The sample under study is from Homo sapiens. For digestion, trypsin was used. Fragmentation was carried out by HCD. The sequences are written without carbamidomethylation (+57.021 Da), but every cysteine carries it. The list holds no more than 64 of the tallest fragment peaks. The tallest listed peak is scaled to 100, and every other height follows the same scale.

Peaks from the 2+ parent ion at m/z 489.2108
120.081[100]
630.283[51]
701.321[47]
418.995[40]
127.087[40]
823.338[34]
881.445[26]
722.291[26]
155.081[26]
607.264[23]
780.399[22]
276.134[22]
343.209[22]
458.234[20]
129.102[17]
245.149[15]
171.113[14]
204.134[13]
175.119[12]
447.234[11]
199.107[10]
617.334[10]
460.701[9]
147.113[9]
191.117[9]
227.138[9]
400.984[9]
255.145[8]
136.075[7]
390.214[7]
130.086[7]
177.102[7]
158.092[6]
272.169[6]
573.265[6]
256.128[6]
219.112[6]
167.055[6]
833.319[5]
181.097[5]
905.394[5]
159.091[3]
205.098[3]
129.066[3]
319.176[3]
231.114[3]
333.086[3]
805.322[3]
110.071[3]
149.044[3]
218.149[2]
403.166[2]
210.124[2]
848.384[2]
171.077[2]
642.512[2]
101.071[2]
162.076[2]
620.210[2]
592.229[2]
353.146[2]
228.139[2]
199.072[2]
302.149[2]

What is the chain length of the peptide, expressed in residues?
Residue count: 9.

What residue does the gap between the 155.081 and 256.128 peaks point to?
The gap equals 101.047 and corresponds to threonine (T), which has a residue mass of 101.048.

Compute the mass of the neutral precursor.
That works out to 976.407 Da: (m/z − 1.00728) × 2.

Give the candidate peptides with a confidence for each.
GPTDCGWGK, probability 0.99

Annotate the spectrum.
* 127.087 = a2
* 129.102 = y1-18
* 130.086 = y1-17
* 147.113 = y1
* 155.081 = b2
* 159.091 = imm. W
* 204.134 = y2
* 256.128 = b3
* 333.086 = internal DCG
* 353.146 = b4-18
* 390.214 = y3
* 403.166 = y7-18^2
* 447.234 = y4
* 460.701 = y8^2
* 607.264 = y5
* 722.291 = y6
* 805.322 = y7-18
* 823.338 = y7

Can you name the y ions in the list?
y1, y2, y3, y4, y5, y6, y7 and y8.

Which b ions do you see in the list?
b2 and b3.

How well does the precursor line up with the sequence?
Theoretical m/z = 489.2109, thus error = -0.2 ppm.

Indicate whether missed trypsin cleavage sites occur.
The peptide contains none.